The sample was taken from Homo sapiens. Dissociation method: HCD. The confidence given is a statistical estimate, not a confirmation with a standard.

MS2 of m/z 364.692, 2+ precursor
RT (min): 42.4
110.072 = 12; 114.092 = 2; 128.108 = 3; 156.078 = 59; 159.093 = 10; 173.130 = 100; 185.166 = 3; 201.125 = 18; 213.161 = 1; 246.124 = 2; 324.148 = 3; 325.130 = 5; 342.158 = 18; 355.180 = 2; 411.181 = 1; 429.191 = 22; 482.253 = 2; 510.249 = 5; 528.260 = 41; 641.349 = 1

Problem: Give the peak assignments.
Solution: y_1 (156.078), y_2 (342.158), y_3 (429.191), y_4 (528.260), y_5 (641.349), b_2 (201.125), y_2-H2O (324.148), y_3-H2O (411.181), y_4-H2O (510.249), a_2 (173.130), int LV-CO (185.166), int LV (213.161), Imm-H (110.072), Imm-W (159.093)

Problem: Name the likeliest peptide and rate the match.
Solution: SLVSWH
Posterior probability: 99%
Other possibilities: none found

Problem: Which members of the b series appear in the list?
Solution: b2.